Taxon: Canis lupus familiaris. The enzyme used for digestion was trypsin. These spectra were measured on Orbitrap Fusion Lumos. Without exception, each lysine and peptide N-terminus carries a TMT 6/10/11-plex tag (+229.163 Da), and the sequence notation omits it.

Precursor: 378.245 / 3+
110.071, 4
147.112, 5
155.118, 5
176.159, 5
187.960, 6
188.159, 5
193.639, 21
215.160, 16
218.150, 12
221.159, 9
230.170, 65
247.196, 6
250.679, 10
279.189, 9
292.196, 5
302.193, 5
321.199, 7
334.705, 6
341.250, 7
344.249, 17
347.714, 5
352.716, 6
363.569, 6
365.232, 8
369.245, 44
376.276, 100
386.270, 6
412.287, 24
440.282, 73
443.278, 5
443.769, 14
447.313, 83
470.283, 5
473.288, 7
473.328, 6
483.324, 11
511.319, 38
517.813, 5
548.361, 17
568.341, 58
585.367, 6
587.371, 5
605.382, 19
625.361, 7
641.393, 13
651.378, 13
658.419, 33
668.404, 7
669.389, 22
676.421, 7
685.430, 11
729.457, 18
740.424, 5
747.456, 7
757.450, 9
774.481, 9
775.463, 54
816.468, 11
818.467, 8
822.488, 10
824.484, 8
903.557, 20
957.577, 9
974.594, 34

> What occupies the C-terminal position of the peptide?
K, that is, lysine.

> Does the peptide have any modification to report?
Negative.

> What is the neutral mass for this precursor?
1131.713 Da = 3 × (m/z − 1.00728).

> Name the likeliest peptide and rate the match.
RAAGTAK
Match probability: 0.99
Competing matches: nothing close

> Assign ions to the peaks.
b1²⁺ at 193.639 | whole tag at 230.170 | b5-H2O²⁺ at 334.705 | y1 at 376.276 | b1 at 386.270 | b2-NH3 at 440.282 | y2 at 447.313 | b3-NH3 at 511.319 | y3 at 548.361 | b4-NH3 at 568.341 | b4 at 585.367 | y4-H2O at 587.371 | y4 at 605.382 | b5-H2O at 668.404 | b5-NH3 at 669.389 | y5 at 676.421 | a6 at 729.457 | b6-NH3 at 740.424 | y6 at 747.456 | b6 at 757.450

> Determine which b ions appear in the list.
b1, b4 and b6.

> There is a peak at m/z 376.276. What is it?
m/z 376.276 corresponds to y1, i.e. the last residue (K), charge 1+.

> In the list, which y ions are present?
y1, y2, y3, y4, y5 and y6.

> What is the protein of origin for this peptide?
Histone H2B (A0A8C0TVM6), residues 130 to 136 (not unique: other genes encoding it, 12).